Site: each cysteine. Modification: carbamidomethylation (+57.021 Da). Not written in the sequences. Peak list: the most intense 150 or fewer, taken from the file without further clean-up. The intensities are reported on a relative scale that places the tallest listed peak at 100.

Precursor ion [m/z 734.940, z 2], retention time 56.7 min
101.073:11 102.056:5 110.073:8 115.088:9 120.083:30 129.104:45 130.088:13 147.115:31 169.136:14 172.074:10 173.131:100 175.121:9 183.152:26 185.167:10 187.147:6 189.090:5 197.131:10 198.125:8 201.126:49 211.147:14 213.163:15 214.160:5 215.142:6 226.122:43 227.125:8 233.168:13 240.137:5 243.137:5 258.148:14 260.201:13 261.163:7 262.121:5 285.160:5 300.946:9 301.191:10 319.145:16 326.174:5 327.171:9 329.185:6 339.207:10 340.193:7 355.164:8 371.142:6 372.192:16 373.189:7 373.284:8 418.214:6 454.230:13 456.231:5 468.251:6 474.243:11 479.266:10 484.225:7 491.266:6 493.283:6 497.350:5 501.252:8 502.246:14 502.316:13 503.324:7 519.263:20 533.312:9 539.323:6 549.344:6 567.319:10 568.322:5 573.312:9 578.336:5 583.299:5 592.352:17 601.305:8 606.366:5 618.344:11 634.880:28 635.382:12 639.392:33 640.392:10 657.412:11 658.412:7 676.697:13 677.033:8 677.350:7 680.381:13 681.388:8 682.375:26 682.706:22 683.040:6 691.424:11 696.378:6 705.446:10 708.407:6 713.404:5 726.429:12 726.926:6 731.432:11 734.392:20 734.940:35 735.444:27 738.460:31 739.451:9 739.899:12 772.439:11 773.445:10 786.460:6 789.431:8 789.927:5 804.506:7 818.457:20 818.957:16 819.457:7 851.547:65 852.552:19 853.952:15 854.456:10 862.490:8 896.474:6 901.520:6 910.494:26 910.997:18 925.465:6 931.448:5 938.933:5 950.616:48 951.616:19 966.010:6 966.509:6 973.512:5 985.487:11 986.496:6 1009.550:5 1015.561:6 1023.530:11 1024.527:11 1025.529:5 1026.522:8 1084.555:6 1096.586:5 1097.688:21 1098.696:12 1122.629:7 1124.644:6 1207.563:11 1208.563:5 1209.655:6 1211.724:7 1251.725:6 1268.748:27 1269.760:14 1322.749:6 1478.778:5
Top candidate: SLGNFVLVHELIK
Probability: 99%
Chemical formula: C69H113N17O18; Backbone bonds with an ion: 11 of 12; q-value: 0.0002; Neutral mass: 1467.865 Da; Order not shown by the fragments: H9-E10
Fragment ions: 102.056: imm E, 110.073: imm H, 120.083: imm F, 129.104: y1-H2O, 130.088: y1-NH3, 147.115: y1, 172.074: int GN, 173.131: a2, 185.167: int VL-CO, 201.126: b2, 213.163: int VL, 215.142: int EL-CO, 240.137: b3-H2O, 243.137: int EL, 258.148: b3, 260.201: y2, 262.121: int NF, 285.160: int LGN, 319.145: int GNF, 355.164: b4-NH3, 372.192: b4, 373.284: y3, 418.214: int GNFV, 479.266: int LVHE, 491.266: a5, 493.283: int HELI, 501.252: b5-H2O, 519.263: b5, 549.344: y9++, 601.305: b6-NH3, 606.366: y10++, 634.880: y11++, 635.382: y11++ isotope, 639.392: y5, 640.392: y5 isotope, 691.424: y12++, 713.404: b7-H2O, 726.429: prec-NH3++, 726.926: prec-NH3++ isotope, 734.940: prec++, 735.444: prec++ isotope, 738.460: y6, 851.547: y7, 852.552: y7 isotope, 950.616: y8, 951.616: y8 isotope, 1096.586: b10, 1097.688: y9, 1098.696: y9 isotope, 1211.724: y10, 1251.725: y11-NH3, 1268.748: y11, 1269.760: y11 isotope, 1322.749: b12

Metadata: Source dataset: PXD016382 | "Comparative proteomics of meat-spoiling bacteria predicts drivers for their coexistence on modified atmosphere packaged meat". Experimental condition: material: bacterial cells; medium: meat simulation medium; time: exponential growth phase. Enzymatic digestion was performed using trypsin. MS2 spectra: HCD, acquired on Q Exactive HF-X.